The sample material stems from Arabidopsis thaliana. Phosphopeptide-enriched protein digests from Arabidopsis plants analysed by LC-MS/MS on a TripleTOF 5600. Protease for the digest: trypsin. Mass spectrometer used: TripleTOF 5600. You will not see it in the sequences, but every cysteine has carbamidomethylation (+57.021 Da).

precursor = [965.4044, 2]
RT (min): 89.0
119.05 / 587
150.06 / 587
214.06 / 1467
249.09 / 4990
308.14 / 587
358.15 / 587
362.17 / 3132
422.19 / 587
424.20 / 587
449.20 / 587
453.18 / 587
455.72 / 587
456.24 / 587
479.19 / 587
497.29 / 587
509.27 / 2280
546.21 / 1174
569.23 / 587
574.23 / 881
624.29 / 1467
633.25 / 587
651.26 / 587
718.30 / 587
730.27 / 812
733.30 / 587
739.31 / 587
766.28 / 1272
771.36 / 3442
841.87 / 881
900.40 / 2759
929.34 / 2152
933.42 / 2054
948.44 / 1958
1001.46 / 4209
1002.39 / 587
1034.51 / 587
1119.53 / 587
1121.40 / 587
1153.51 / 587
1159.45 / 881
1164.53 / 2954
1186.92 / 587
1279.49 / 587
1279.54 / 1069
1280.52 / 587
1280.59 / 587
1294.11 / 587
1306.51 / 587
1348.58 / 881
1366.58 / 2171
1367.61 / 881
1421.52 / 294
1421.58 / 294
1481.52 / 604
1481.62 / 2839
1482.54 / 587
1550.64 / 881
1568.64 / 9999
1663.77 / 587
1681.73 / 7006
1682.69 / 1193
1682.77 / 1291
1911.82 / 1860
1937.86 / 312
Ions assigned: b2 = 249.09, b3 = 362.17, y4 = 509.27, y5 = 624.29, b6-H2O = 633.25, b6 = 651.26, b7 = 766.28, y6 = 771.36, y7 = 900.40, b8 = 929.34, y8 = 1001.46, b10 = 1159.45, y9 = 1164.53, y10 = 1279.54, b11 = 1306.51, y11-H2O = 1348.58, y11 = 1366.58, b12 = 1421.52, y12 = 1481.62, y13-H2O = 1550.64, y13 = 1568.64, y14 = 1681.73
Likeliest peptide: TM[+15.9949]ISDSDYTEFDNFTK
How sure: 99%
Other candidates: n/a
Modifications: oxidation on M2; Monoisotopic mass: 1928.7986 Da; Intensity explained: 64%; Cleavages seen: 11 of 15; Measured neutral mass: 1928.794 Da; Residues whose order the peaks leave open: T1-M2, N13-K16